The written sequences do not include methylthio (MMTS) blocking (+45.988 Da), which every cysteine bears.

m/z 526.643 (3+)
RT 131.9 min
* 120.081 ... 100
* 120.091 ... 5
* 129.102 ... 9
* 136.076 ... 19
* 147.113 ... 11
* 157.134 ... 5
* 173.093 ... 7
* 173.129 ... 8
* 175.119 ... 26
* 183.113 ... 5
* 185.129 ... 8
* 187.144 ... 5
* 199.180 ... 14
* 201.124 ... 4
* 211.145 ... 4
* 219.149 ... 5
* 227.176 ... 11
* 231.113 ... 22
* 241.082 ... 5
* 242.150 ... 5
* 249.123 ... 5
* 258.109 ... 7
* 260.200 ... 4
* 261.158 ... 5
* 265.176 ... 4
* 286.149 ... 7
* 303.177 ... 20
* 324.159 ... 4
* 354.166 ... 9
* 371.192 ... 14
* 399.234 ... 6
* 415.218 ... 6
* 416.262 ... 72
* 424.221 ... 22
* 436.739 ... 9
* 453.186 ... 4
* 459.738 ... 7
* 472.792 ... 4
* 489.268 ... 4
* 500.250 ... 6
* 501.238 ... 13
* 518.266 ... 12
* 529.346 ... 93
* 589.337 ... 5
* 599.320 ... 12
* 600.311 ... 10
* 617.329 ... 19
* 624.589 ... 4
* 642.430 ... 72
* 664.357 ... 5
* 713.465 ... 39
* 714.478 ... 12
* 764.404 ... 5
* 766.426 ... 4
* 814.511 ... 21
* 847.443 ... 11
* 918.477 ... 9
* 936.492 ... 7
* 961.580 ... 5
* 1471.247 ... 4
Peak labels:
120.081 imm(F)
157.134 internal-AL-CO
173.093 internal-TA
175.119 y1
185.129 internal-AL
199.180 internal-LL-CO
227.176 internal-LL
231.113 internal-FT-H2O
241.082 b2-NH3
242.150 internal-LQ
249.123 internal-FT
258.109 b2
261.158 internal-LF
265.176 y4^2
286.149 y2-NH3
303.177 y2
354.166 b3-NH3
371.192 b3
399.234 y3-NH3
416.262 y3
489.268 internal-ELFV
500.250 b4-H2O
501.238 b4-NH3
518.266 b4
529.346 y4
589.337 a5
599.320 b5-H2O
617.329 b5
642.430 y5
713.465 y6
764.404 b6
814.511 y7
847.443 b7-H2O
918.477 b8-H2O
961.580 y8
Putative peptide: QELFVFTALLLQR
Certainty: very high
Modified residues: none; Calculated mass: 1576.8977 Da; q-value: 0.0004; Taxon: Rattus norvegicus; Precursor neutral mass: 1576.907 Da

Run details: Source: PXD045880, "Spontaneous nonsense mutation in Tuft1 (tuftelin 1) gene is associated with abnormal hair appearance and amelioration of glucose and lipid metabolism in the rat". Taxon: Rattus norvegicus. Conditions of this sample: strain: BXH6 recombinant inbred; material: liver; genotype: Tuft1 nonsense mutant. Digestion of the proteins employed trypsin. Spectra were acquired by HCD fragmentation; the instrument was Orbitrap Exploris 480.